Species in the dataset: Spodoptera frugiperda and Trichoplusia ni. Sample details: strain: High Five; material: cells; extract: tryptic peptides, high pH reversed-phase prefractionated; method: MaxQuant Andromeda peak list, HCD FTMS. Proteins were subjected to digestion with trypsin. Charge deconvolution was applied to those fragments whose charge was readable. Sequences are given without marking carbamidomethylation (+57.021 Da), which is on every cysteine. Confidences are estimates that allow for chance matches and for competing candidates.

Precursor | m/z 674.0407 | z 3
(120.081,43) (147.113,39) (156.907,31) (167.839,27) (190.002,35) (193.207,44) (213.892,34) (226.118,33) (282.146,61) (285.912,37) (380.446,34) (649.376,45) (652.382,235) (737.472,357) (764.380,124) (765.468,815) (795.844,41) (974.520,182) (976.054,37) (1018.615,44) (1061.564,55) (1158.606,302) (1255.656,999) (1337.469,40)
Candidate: TRPPSLLPPSPLSLASSGDK 90%
Modifications: none; Mass error: +0.1 ppm; Explained intensity: 86%; Cleavages seen: 7 of 19; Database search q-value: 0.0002; Precursor neutral mass: 2019.100 Da
Peak assignments:
m/z 147.113: y1
m/z 764.380: y8
m/z 974.520: y10
m/z 1061.564: y11
m/z 1158.606: y12
m/z 1255.656: y13
m/z 652.382: b6
m/z 765.468: b7
m/z 737.472: a7
m/z 282.146: int(PPS)